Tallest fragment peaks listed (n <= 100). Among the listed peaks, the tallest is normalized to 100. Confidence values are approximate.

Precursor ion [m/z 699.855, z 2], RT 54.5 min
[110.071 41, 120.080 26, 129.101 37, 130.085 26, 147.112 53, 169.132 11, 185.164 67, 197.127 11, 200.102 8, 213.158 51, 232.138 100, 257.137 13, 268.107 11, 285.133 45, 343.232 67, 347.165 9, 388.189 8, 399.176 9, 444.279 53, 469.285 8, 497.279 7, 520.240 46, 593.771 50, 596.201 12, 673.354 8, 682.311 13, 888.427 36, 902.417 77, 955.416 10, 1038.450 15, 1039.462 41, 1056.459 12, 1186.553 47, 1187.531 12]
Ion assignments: 147.112 [y(1) +K], 343.232 [y(3) +PV], 444.279 [y(4) +T], 673.354 [y(6) +ND], 902.417 [y(8) +ND], 1039.462 [y(9) +H], 520.240 [y(9)^2], 1186.553 [y(10) +F], 593.771 [y(10)^2], 213.158 [b(2) +IV], 497.279 [b(4) +FH], 955.416 [b(8)], 1056.459 [b(9) +T], 129.101 [y(1)-H2O], 130.085 [y(1)-NH3], 1038.450 [b(9)-H2O], 185.164 [a(2)], 469.285 [a(4)], 169.132 [int(PV-CO)], 197.127 [int(PV)], 257.137 [int(FH-CO)], 285.133 [int(FH)], 399.176 [int(FHN)], 110.071 [imm. H], 120.080 [imm. F]
Top candidate: IVFHNDNDTPVK
Confidence: 99%
Close rivals: -
PTMs: none
Elemental formula: C62H95N17O20
Calculated monoisotopic mass: 1397.6939 Da
Intensity explained: 80%
Bonds covered: 7 of 11
Source protein: GPI transamidase component GPI16 (GPI16, P38875)
Location: 413-424
Species: Saccharomyces cerevisiae
Neutral mass: 1397.695 Da
Stretches of unproven order: I1-V2, N5-D6, N7-D8, P10-V11

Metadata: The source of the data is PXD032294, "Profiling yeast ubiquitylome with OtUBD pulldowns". The sample originates from Saccharomyces cerevisiae. Protein digestion was performed with trypsin. The peptides were measured on Q Exactive.